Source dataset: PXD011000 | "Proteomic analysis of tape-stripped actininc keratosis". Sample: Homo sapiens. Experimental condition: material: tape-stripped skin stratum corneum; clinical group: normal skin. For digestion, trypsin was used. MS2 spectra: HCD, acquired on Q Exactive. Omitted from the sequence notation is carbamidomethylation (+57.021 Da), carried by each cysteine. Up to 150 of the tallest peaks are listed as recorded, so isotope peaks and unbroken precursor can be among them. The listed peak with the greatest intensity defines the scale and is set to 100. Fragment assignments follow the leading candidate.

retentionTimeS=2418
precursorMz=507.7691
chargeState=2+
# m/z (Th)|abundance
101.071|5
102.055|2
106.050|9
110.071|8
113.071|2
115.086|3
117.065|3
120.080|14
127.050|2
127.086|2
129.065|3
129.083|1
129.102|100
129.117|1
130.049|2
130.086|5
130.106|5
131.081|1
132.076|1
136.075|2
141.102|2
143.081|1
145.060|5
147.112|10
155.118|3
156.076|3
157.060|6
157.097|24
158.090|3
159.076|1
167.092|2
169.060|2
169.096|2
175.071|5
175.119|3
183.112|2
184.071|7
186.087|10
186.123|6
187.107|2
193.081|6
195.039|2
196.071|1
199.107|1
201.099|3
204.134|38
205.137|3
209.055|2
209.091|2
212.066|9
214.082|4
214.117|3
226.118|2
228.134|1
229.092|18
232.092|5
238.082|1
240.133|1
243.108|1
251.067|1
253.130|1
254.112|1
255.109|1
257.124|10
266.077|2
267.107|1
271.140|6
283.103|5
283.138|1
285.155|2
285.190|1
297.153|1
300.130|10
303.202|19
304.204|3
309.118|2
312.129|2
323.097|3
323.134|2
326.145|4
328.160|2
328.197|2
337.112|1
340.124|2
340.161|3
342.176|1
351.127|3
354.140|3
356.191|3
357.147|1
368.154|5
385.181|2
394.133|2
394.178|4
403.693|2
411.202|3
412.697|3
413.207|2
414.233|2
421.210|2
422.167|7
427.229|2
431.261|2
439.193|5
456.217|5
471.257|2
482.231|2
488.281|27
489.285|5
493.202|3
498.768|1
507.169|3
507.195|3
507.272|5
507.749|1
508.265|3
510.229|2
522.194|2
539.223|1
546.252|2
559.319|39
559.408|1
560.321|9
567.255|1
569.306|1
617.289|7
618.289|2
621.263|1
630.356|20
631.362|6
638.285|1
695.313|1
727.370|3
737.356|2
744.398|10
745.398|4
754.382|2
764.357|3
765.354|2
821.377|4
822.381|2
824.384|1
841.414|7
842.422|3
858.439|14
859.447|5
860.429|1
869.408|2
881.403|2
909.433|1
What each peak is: 147.112 (y1+ +K); 204.134 (y2+ +G); 303.202 (y3+ +V); 431.261 (y4+ +Q); 488.281 (y5+ +G); 559.319 (y6+ +A); 630.356 (y7+ +A); 744.398 (y8+ +N); 858.439 (y9+ +N); 157.097 (b2+ +GV); 271.140 (b3+ +N); 385.181 (b4+ +N); 456.217 (b5+ +A); 130.086 (y1-NH3+); 186.123 (y2-H2O+); 187.107 (y2-NH3+); 285.190 (y3-H2O+); 414.233 (y4-NH3+); 471.257 (y5-NH3+); 727.370 (y8-NH3+); 841.414 (y9-NH3+); 421.210 (y9-NH3++); 253.130 (b3-H2O+); 254.112 (b3-NH3+); 368.154 (b4-NH3+); 439.193 (b5-NH3+); 510.229 (b6-NH3+); 567.255 (b7-NH3+); 695.313 (b8-NH3+); 129.102 (a2+); 498.768 (precursor-H2O++); 115.086 (int(AA-CO)); 129.065 (int(AG)); 143.081 (int(AA)); 158.090 (int(NA-CO)); 186.087 (int(NA)); 201.099 (int(NN-CO)); 214.117 (int(VN)); 228.134 (int(QV)); 229.092 (int(NN)); 257.124 (int(NAA)); 285.155 (int(GQV)); 300.130 (int(NNA)); 328.160 (int(VNN)); 342.176 (int(GQVG)); 356.191 (int(AGQV)); 101.071 (imm. Q); 205.137 (y2+ isotope); 304.204 (y3+ isotope); 489.285 (y5+ isotope); 560.321 (y6+ isotope); 631.362 (y7+ isotope); 745.398 (y8+ isotope); 842.422 (y9-NH3+ isotope); 859.447 (y9+ isotope)
Candidate sequences:
  GVNNAAGQVGK | 0.99
Modified residues: none | Calculated mass: 1013.5254 Da | Precursor error: -1.7 ppm | Explained intensity: 65% | Protein match: Suprabasin (SBSN, Q6UWP8) | Order not shown by the fragments: G1-V2